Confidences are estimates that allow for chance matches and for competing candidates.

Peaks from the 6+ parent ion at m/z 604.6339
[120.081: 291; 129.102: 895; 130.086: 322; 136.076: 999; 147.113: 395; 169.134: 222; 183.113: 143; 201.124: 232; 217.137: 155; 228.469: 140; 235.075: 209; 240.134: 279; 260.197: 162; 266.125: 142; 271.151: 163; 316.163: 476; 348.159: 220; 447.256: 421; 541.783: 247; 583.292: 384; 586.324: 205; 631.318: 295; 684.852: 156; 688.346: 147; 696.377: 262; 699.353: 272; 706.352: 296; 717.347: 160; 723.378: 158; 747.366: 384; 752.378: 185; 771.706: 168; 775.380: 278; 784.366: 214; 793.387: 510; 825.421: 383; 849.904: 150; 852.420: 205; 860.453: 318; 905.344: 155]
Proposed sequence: NRPGSALEKEVESMGAHLNAYSTREHTAYYIK
Reliability: 90%
Alternatives: none
Elemental formula: C157H244N46O51S
Intensity explained: 50%
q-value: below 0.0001
Taxon: Homo sapiens
Order not fixed by the main ion series: N1-R2, P3-A6, K9-E10, V11-E12, M14-G15, A16-Y21, S22-A28
Interpreted peaks: y1 = 147.113, y2 = 260.197, y4 = 586.324, y11++ = 684.852, y20+++ = 771.706, b2 = 271.151, b6 = 583.292, b7 = 696.377, b8 = 825.421, b10++ = 541.783, b13++ = 699.353, b15++ = 793.387, y1-H2O = 129.102, y1-NH3 = 130.086, int(GAH) = 266.125, imm(Y) = 136.076

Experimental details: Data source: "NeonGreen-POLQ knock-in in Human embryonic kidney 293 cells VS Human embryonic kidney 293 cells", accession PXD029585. Derived from Homo sapiens. Proteins were cut into peptides with trypsin. Tandem mass spectra were obtained on Orbitrap Exploris 480 by means of HCD fragmentation.